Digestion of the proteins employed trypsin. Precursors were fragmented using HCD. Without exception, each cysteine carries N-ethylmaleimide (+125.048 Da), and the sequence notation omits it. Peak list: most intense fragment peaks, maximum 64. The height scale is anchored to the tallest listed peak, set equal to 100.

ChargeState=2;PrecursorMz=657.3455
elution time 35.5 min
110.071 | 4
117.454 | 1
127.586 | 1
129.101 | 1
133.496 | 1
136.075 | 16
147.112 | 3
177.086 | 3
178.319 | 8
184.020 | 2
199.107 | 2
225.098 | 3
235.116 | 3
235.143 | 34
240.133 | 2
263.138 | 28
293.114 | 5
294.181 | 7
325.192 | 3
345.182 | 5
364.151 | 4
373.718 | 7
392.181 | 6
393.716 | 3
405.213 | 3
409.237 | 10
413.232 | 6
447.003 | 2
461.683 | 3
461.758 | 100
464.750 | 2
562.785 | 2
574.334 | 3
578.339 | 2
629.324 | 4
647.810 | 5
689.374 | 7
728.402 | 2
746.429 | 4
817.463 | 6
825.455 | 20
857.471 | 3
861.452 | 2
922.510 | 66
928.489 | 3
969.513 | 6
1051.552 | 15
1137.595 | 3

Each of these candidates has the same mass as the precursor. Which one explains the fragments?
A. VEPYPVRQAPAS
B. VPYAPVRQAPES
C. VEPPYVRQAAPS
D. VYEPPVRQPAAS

D: VYEPPVRQPAAS. Tally of matched b and y ions: 7 for A, 1 for B, 3 for C and 11 for D.

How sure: 0.99
Interpreted peaks:
136.075: immonium Y
177.086: y2
235.143: a2
240.133: int PAA
263.138: b2
293.114: int YE
294.181: int PPV
392.181: b3
413.232: y8++
461.758: y9++
578.339: int PPVRQ
728.402: y7
825.455: y8
922.510: y9
969.513: b8
1051.552: y10
1137.595: b10